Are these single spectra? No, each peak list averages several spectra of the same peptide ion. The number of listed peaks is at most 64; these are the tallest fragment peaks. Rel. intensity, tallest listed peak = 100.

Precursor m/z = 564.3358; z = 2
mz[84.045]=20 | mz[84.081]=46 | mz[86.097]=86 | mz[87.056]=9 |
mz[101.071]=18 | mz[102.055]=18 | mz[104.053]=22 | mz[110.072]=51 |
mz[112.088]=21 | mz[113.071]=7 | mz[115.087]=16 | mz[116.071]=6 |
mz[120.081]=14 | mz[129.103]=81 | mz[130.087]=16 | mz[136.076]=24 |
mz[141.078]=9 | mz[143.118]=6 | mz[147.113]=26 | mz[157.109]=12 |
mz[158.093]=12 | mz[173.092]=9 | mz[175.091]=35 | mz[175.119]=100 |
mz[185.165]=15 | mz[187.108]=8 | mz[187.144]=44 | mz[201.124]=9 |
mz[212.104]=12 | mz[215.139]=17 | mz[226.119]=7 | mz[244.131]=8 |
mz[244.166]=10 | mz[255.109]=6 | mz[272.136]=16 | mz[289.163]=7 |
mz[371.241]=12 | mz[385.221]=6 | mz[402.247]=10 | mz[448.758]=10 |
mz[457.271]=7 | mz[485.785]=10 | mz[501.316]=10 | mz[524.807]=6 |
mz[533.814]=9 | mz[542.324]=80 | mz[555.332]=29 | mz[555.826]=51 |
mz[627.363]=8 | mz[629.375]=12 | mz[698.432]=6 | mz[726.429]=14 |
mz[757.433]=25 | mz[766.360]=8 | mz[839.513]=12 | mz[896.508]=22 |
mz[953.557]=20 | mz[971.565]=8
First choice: TLRQQVLNR, probability 99%
Modifications: none
Molecular formula: C47H86N18O14
Bond coverage: 7 of 8
Taxon: Escherichia coli
Order taken from the database: T1-L2
Interpreted peaks:
mz[84.045]=20 imm. Q-NH3 | mz[84.081]=46 unassigned | mz[86.097]=86 imm. L/I | mz[87.056]=9 imm. N |
mz[101.071]=18 imm. Q | mz[102.055]=18 unassigned | mz[104.053]=22 unassigned | mz[110.072]=51 unassigned |
mz[112.088]=21 imm. R-NH3 | mz[113.071]=7 unassigned | mz[115.087]=16 unassigned | mz[116.071]=6 unassigned |
mz[120.081]=14 unassigned | mz[129.103]=81 unassigned | mz[130.087]=16 unassigned | mz[136.076]=24 unassigned |
mz[141.078]=9 unassigned | mz[143.118]=6 unassigned | mz[147.113]=26 unassigned | mz[157.109]=12 y1-H2O |
mz[158.093]=12 y1-NH3 | mz[173.092]=9 unassigned | mz[175.091]=35 unassigned | mz[175.119]=100 y1 |
mz[185.165]=15 unassigned | mz[187.108]=8 unassigned | mz[187.144]=44 a2 | mz[201.124]=9 unassigned |
mz[212.104]=12 unassigned | mz[215.139]=17 b2 | mz[226.119]=7 unassigned | mz[244.131]=8 unassigned |
mz[244.166]=10 unassigned | mz[255.109]=6 unassigned | mz[272.136]=16 y2-NH3 | mz[289.163]=7 y2 |
mz[371.241]=12 b3 | mz[385.221]=6 y3-NH3 | mz[402.247]=10 y3 | mz[448.758]=10 y7-NH3++ |
mz[457.271]=7 y7++ | mz[485.785]=10 unassigned | mz[501.316]=10 y4 | mz[524.807]=6 unassigned |
mz[533.814]=9 unassigned | mz[542.324]=80 unassigned | mz[555.332]=29 p-H2O++ | mz[555.826]=51 p-NH3++ |
mz[627.363]=8 b5 | mz[629.375]=12 y5 | mz[698.432]=6 a6 | mz[726.429]=14 b6 |
mz[757.433]=25 y6 | mz[766.360]=8 unassigned | mz[839.513]=12 b7 | mz[896.508]=22 y7-NH3 |
mz[953.557]=20 b8 | mz[971.565]=8 unassigned

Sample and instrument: Sample origin: Escherichia coli. MS2 fragmentation method: HCD.